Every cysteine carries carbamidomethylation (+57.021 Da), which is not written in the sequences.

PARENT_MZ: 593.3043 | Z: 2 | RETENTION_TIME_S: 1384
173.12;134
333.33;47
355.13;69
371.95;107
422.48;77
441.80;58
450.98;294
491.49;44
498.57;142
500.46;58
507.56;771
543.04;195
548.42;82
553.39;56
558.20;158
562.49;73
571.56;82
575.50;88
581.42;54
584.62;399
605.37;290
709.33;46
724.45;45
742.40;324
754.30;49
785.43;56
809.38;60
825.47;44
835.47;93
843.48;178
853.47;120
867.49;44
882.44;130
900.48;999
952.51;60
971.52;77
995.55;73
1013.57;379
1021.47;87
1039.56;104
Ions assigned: 173.12: b2, 333.33: y2, 371.95: y7++, 422.48: y8++, 441.80: y9-H2O++, 450.98: y9++, 491.49: y4, 507.56: y10++, 543.04: y11++, 548.42: y5, 553.39: a6, 581.42: b6, 584.62: p-H2O++, 605.37: y6, 742.40: y7, 835.47: b10-H2O, 843.48: y8, 853.47: b10, 882.44: y9-H2O, 900.48: y9, 995.55: y10-H2O, 1013.57: y10, 1021.47: b11-H2O, 1039.56: b11
Candidate peptides:
1. TAIGTHGGGTWK - near certain, 99%
Modifications: none; Theoretical neutral mass: 1184.5938 Da; Error: +0.2 ppm; Intensity explained: 82%; Bond coverage: 10 of 11; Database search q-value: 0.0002; Order not shown by the fragments: G9-T10

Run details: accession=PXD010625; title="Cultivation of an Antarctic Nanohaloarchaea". Experimental condition: run type: fraction series; organism: Candidatus Nanohaloarchaeum antarcticus with Halorubrum lacusprofundi (enrichment co-culture); material: cells (whole cell protein extract); extract: SDS-PAGE gel slice, in-gel trypsin digest; fraction: gel slice 52-95 kDa. Protease used: trypsin. Spectra from Orbitrap Fusion Lumos. Low-resolution MS/MS; allow 0.5 m/z on fragment masses.